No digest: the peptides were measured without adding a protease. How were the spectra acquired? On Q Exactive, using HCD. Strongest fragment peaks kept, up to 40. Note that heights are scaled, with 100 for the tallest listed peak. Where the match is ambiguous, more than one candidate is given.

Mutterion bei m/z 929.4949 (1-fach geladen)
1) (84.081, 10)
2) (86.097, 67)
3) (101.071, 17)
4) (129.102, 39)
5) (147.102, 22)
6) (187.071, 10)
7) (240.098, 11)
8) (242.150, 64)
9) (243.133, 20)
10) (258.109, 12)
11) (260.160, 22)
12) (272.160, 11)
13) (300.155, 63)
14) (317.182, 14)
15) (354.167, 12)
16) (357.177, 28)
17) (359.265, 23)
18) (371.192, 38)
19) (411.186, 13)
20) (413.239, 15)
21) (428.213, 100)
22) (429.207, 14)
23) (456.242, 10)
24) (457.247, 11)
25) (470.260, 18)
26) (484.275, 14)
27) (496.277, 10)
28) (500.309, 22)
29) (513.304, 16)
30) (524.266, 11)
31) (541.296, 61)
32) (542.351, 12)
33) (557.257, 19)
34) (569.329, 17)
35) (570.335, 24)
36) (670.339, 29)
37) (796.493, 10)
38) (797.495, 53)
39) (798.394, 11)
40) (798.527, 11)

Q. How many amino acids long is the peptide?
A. It has 8 residues.

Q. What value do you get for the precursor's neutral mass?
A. Using (m/z − 1.00728) × 1, the mass is 928.488 Da.

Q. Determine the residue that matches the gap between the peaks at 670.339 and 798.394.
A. The peaks are 128.055 apart, matching glutamine (Q) with residue mass 128.059.

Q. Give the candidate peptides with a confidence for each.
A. ADIQIEQL
Estimated confidence: 0.90

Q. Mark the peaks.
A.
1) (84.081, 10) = ?
2) (86.097, 67) = Imm-L/I
3) (101.071, 17) = Imm-Q
4) (129.102, 39) = ?
5) (147.102, 22) = ?
6) (187.071, 10) = b2
7) (240.098, 11) = internal EQ-18
8) (242.150, 64) = y2-18
9) (243.133, 20) = internal IE
10) (258.109, 12) = internal EQ
11) (260.160, 22) = y2
12) (272.160, 11) = a3
13) (300.155, 63) = b3
14) (317.182, 14) = ?
15) (354.167, 12) = ?
16) (357.177, 28) = internal DIQ
17) (359.265, 23) = ?
18) (371.192, 38) = y3-18
19) (411.186, 13) = b4-17
20) (413.239, 15) = ?
21) (428.213, 100) = b4
22) (429.207, 14) = ?
23) (456.242, 10) = ?
24) (457.247, 11) = ?
25) (470.260, 18) = internal DIQI
26) (484.275, 14) = y4-18
27) (496.277, 10) = ?
28) (500.309, 22) = ?
29) (513.304, 16) = a5
30) (524.266, 11) = b5-17
31) (541.296, 61) = b5
32) (542.351, 12) = ?
33) (557.257, 19) = ?
34) (569.329, 17) = ?
35) (570.335, 24) = ?
36) (670.339, 29) = b6
37) (796.493, 10) = ?
38) (797.495, 53) = ?
39) (798.394, 11) = b7
40) (798.527, 11) = ?

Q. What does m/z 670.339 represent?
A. Identity of m/z 670.339: b6 - the first 6 residues (ADIQIE), charge 1+.

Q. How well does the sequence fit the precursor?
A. The calculated value is m/z 929.4938, and the resulting error is +1.1 ppm.